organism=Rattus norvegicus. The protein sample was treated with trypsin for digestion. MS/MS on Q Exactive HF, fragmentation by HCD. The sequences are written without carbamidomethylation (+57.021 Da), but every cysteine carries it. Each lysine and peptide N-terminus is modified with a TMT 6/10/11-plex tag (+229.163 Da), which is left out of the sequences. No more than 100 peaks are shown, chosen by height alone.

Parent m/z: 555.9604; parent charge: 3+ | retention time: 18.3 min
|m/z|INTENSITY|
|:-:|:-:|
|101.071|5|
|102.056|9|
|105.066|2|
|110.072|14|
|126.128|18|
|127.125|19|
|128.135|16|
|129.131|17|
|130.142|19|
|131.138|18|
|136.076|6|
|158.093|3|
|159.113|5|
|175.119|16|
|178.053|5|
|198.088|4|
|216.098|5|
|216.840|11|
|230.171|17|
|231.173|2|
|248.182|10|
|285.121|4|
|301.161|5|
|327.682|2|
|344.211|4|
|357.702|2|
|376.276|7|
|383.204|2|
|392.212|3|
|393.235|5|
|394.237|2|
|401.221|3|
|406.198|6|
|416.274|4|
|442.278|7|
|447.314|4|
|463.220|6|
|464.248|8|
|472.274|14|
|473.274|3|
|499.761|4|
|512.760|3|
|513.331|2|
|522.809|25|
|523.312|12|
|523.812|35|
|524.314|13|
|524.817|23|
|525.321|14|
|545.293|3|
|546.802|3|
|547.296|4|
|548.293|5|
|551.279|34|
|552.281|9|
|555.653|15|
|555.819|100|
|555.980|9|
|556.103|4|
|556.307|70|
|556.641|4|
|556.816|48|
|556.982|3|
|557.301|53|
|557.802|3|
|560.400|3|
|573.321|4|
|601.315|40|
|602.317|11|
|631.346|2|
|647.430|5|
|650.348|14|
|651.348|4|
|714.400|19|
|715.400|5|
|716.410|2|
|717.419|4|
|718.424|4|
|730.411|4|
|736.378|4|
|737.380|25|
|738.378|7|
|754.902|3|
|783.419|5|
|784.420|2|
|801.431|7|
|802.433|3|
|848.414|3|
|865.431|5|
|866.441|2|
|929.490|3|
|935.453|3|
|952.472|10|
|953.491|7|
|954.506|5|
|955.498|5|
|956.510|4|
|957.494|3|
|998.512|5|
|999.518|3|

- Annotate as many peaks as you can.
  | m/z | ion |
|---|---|
| 101.071 | immonium Q |
| 102.056 | immonium E |
| 126.128 | reporter |
| 127.125 | reporter |
| 128.135 | reporter |
| 129.131 | reporter |
| 130.142 | reporter |
| 131.138 | reporter |
| 158.093 | y1-NH3 |
| 175.119 | y1 |
| 198.088 | int. SQ-H2O |
| 216.098 | int. SQ |
| 230.171 | whole tag |
| 231.173 | whole tag iso1 |
| 344.211 | b1 |
| 464.248 | y4 |
| 472.274 | b2 |
| 473.274 | b2 iso1 |
| 551.279 | y5 |
| 552.281 | y5 iso1 |
| 573.321 | a3 |
| 601.315 | b3 |
| 602.317 | b3 iso1 |
| 650.348 | y6 |
| 651.348 | y6 iso1 |
| 714.400 | b4 |
| 715.400 | b4 iso1 |
| 737.380 | y7 |
| 738.378 | y7 iso1 |
| 783.419 | b5-H2O |
| 784.420 | b5-H2O iso1 |
| 801.431 | b5 |
| 802.433 | b5 iso1 |
| 848.414 | y8-NH3 |
| 865.431 | y8 |
| 866.441 | y8 iso1 |
| 929.490 | b6 |
| 952.472 | y9 |
| 998.512 | b7-H2O |
| 999.518 | b7-H2O iso1 |

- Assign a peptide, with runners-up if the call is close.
  NQELSQSVSSTTR
Estimated probability: 99%

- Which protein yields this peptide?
  TATA element modulatory factor 1 (Tmf1, A0A0G2JZ48), residues 754 to 766.

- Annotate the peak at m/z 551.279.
  m/z 551.279 is identified as y5, representing the last 5 residues (SSTTR), charge 1+.